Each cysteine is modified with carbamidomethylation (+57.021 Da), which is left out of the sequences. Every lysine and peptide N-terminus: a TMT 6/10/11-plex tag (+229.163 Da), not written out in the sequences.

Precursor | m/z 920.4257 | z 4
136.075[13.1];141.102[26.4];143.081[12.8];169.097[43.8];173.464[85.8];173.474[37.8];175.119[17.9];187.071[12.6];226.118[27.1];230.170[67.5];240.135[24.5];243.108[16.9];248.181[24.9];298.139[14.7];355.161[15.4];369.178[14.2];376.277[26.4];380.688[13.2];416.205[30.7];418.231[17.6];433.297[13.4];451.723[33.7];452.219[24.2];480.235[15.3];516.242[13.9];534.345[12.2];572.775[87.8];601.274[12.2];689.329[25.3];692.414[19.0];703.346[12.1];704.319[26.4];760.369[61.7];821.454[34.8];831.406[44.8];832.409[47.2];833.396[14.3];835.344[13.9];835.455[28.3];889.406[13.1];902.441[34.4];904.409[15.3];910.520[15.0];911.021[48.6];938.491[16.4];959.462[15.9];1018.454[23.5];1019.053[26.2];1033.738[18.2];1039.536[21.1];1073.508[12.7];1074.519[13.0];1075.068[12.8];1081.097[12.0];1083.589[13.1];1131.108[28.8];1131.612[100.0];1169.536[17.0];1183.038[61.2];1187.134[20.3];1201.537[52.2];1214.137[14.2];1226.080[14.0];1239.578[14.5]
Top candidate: SAEGEEGEGEEAESKEEEIPAEAESTPEDR (prob. 85%); alternatively SAEGEGEEGEEAESKEEEIPAEAESTPEDR (prob. 5%)
Two adjacent residues could be the other way round.
Modified residues: only the fixed ones | Formula: C144[13C]8H238N36[15N]2O67 | Calculated mass: 3677.6594 Da | Precursor error: +3.9 ppm | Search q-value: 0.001 | Source protein: Small ribosomal subunit protein uS4m (CTHT_0032490, G0S573) | Protein's organism: Chaetomium thermophilum
Assigned peaks, assuming the first:
175.119	y1 +R
516.242	y4 +PED
704.319	y6 +ST
904.409	y8 +AE
1201.537	y11 +PAE
601.274	y11^2
1073.508	y17^2
703.346	b5
889.406	b7 +EG
1018.454	b8 +E
1183.038	b18^2
1239.578	b19^2 +I
230.170	tag ion

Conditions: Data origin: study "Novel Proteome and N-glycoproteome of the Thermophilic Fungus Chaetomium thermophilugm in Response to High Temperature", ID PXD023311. Taxonomy: Thermochaetoides thermophila. Sample details: strain: CGMCC 3.17990; material: mycelium; medium: CCM medium; time: 3 days growth; temperature: 30, 50 and 55 °C mixed in one TMT set; fraction: 2. Protein digestion was performed with trypsin. Acquisition details: instrument Q Exactive Plus, fragmentation HCD.